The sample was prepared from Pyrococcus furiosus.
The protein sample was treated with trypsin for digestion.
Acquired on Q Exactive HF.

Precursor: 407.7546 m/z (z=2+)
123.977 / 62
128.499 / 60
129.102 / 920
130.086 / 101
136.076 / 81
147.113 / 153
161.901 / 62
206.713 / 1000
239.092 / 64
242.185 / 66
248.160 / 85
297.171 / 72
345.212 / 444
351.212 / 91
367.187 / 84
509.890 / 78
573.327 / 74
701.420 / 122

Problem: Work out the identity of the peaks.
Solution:
- y1-H2O, 129.102
- y3, 345.212
- y1, 147.113
- y6, 701.420
- y1-NH3, 130.086
- y6²⁺, 351.212
- y2, 248.160
- y5, 573.327
- b2, 242.185

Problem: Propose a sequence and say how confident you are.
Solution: IKLDPTK
Confidence: 0.99

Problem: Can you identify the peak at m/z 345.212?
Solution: It is y3 at m/z 345.212: the last 3 residues (PTK), charge 1+.

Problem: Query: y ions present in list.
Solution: y1, y2, y3, y5 and y6.

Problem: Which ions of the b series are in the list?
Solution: b2.

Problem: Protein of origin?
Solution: NDP-sugar synthase (PFDSM3638_04350, A0A5C0XPC4), residues 365 to 371.